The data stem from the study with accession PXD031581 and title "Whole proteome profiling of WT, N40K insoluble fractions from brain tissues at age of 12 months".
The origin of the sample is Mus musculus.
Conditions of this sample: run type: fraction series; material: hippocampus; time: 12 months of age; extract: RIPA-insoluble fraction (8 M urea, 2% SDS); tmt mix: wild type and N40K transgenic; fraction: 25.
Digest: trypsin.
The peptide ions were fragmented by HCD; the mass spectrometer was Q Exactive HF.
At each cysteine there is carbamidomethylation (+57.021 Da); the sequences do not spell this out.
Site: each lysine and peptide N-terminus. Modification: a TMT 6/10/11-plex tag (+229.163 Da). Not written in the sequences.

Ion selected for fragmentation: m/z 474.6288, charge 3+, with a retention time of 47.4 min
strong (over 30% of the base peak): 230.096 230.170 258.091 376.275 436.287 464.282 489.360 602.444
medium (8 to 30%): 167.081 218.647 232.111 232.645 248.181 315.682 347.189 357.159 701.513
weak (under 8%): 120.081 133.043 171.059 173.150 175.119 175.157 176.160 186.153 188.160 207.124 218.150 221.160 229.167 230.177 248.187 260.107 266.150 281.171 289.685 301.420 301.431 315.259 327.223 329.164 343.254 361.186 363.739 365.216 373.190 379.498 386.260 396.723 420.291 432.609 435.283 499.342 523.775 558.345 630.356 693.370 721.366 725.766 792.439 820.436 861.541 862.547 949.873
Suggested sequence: PHPCVLLK
Est. probability: 0.99
Competing matches: none close
Mods: only the fixed ones
Share of listed intensity explained: 76%
Protein match: Copine-6 (Cpne6, Q9Z140)
Protein positions: 40-47
Measured neutral mass: 1420.865 Da
Explained peaks:
ion	m/z
Imm-C(cam)	133.043
internal-PC-CO	230.096
cleaved tag	230.170
internal-CV-CO	232.111
b2++	232.645
internal-PC	258.091
internal-CV	260.107
b3++	281.171
b1	327.223
internal-PCV	357.159
b4++	361.186
internal-CVL	373.190
y1	376.275
a2	436.287
b2	464.282
y2	489.360
y3	602.444
a4	693.370
y4	701.513
b4	721.366
a5	792.439
b5	820.436
y5	861.541
y5 M+1	862.547